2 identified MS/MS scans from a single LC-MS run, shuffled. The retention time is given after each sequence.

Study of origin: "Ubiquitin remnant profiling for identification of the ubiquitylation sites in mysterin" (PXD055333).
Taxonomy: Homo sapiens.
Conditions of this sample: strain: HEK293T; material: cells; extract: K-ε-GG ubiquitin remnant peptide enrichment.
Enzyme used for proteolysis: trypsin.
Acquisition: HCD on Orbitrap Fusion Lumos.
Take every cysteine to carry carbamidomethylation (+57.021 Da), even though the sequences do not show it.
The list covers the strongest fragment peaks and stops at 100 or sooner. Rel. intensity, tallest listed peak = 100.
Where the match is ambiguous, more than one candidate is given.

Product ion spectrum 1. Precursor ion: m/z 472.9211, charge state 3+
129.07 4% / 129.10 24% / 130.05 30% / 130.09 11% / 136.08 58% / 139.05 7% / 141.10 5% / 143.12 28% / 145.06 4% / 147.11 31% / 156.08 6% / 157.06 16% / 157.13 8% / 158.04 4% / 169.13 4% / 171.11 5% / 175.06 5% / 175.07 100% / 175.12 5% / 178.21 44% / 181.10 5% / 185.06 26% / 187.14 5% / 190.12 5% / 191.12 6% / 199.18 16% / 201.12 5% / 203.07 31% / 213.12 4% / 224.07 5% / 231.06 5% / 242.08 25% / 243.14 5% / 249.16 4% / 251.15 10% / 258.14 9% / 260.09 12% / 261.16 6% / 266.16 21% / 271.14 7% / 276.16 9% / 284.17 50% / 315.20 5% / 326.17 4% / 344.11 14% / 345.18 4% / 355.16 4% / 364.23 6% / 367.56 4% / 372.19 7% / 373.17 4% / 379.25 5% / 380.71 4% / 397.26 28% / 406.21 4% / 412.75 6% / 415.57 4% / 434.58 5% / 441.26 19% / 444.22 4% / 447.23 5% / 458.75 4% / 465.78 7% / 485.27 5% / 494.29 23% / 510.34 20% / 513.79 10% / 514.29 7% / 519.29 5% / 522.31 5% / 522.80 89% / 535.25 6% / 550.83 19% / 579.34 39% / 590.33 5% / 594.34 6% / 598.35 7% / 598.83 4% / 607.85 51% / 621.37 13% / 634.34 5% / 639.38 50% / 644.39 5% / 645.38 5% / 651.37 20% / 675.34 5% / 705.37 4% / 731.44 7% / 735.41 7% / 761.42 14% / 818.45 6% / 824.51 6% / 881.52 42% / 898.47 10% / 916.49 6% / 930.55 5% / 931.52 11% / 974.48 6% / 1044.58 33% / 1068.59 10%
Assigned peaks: 147.11: y1 +K, 284.17: y2 +H, 397.26: y3 +L, 510.34: y4 +L, 639.38: y5 +E, 881.52: y6 +K[GG], 441.26: y6²⁺, 1044.58: y7 +Y, 522.80: y7²⁺, 579.34: y8²⁺ +L, 607.85: y9²⁺ +G, 651.37: y10²⁺ +S, 434.58: y10³⁺, 203.07: b2 +DS, 260.09: b3 +G, 373.17: b4 +L, 129.10: y1-H2O, 130.09: y1-NH3, 266.16: y2-H2O, 379.25: y3-H2O, 621.37: y5-H2O, 513.79: y7-H2O²⁺, 514.29: y7-NH3²⁺, 185.06: b2-H2O, 242.08: b3-H2O, 355.16: b4-H2O, 175.07: a2, 345.18: a4, 143.12: int GL-CO, 145.06: int SG, 171.11: int GL, 251.15: int LH, 258.14: int SGL, 364.23: int LLH, 372.19: int K[GG]E, 406.21: int YK[GG], 485.27: int K[GG]EL, 598.35: int K[GG]ELL, 136.08: imm. Y
Top candidate: DSGLYK[GG]ELLHK (confidence 0.99)
Recorded at 56.9 min

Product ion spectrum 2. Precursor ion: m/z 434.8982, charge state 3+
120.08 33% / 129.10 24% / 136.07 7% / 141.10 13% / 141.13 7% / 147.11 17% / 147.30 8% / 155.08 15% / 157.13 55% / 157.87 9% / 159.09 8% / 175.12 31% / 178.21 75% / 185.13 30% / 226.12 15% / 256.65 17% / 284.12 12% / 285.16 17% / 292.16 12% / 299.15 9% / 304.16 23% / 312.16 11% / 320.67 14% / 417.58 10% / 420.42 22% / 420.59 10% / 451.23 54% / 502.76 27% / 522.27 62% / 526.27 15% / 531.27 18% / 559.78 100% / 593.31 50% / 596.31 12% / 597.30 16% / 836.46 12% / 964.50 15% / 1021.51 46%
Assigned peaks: 175.12: y1 +R, 304.16: y2 +E, 451.23: y3 +F, 226.12: y3²⁺, 522.27: y4 +A, 593.31: y5 +A, 964.50: y7 +EK[GG], 1021.51: y8 +G, 559.78: y9²⁺ +P, 185.13: b2 +LA, 157.13: a2, 155.08: int PG, 284.12: int PGE, 120.08: imm. F
Top candidate: LAPGEK[GG]AAFER (confidence 0.99)
Recorded at 44.8 min